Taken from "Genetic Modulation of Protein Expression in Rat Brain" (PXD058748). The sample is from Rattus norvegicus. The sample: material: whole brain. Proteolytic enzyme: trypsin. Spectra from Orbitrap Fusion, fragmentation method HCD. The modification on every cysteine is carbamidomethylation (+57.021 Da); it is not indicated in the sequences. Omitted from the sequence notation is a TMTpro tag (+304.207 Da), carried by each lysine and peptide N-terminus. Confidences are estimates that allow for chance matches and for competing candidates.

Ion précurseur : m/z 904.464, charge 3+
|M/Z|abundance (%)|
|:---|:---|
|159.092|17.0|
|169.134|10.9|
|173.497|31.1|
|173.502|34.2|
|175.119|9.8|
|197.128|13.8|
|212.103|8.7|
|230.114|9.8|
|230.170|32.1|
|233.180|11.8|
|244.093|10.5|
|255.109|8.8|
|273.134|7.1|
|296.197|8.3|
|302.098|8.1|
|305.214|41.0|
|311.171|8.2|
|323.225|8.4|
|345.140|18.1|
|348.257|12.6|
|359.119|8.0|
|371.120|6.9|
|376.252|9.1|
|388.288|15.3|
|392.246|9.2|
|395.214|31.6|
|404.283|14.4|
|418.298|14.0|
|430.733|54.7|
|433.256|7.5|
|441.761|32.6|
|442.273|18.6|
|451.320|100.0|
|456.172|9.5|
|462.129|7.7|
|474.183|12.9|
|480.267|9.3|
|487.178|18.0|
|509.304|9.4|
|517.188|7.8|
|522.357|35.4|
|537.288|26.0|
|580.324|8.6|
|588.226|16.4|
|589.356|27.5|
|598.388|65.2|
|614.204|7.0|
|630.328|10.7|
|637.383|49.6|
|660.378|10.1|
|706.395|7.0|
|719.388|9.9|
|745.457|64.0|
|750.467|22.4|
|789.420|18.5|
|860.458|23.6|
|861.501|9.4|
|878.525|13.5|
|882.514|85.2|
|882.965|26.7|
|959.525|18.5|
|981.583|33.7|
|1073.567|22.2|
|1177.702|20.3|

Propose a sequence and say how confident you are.
#1 HFAEAVNWCDEGLQIDAK (prob. 99%)

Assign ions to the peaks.
159.092  imm(W)
302.098  internal-DEG
305.214  tag ion
395.214  b4^2
430.733  b5^2
442.273  b1
451.320  y1
462.129  internal-CDEG
480.267  b6^2
522.357  y2
537.288  b7^2
630.328  b8^2
637.383  y3
660.378  b3
750.467  y4
789.420  b4
860.458  b5
861.501  y5-NH3
878.525  y5
959.525  b6
1073.567  b7

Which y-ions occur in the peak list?
y1, y2, y3, y4 and y5.

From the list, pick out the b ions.
b1, b3, b4, b5, b6, b7 and b8.

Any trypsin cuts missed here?
No site was missed.

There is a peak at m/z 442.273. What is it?
The signal at m/z 442.273 is annotated b1: the first residue (H), charge 1+.